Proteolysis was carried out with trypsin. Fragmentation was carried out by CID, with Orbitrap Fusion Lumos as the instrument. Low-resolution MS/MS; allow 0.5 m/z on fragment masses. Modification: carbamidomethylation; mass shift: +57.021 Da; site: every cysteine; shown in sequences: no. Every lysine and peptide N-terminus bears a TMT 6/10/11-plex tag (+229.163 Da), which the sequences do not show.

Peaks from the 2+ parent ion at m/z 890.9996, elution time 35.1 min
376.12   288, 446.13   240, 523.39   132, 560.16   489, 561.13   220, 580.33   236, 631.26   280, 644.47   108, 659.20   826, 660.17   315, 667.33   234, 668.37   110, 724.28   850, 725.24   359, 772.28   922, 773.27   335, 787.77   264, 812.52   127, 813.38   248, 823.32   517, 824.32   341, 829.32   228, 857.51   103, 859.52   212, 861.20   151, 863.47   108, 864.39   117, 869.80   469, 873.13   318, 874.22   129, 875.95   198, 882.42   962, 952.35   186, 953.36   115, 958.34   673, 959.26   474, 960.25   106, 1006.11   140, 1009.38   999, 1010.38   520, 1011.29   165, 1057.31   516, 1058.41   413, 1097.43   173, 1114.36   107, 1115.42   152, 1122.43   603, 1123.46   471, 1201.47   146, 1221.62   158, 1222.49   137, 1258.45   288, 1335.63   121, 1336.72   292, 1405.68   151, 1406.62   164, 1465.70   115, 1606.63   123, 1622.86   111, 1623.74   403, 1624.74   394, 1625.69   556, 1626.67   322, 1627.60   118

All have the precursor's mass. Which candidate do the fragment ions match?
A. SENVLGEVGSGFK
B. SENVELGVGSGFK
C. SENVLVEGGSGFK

Final answer: A, SENVLGEVGSGFK. How many b and y ions does each candidate match? 22 for A, 19 for B and 19 for C.

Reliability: 99%
Labelled peaks: 1009.38 (y8), 772.28 (b5), 724.28 (y5), 659.20 (b4), 958.34 (b7), 1122.43 (y9), 1010.38 (y8 isotope), 823.32 (y6), 1057.31 (b8), 560.16 (b3), 959.26 (b7 isotope), 1123.46 (y9 isotope), 1058.41 (b8 isotope), 725.24 (y5 isotope), 824.32 (y6 isotope), 773.27 (b5 isotope), 660.17 (b4 isotope), 1258.45 (b11), 376.12 (y1), 631.26 (a4), 446.13 (b2), 580.33 (y3), 667.33 (y4), 829.32 (b6), 561.13 (b3 isotope), 952.35 (y7), 1097.43 (b9-NH3), 1406.62 (b12 isotope), 1221.62 (y10), 1405.68 (b12), 1201.47 (b10), 1222.49 (y10 isotope), 523.39 (y2), 1335.63 (y11), 953.36 (y7 isotope), 1114.36 (b9)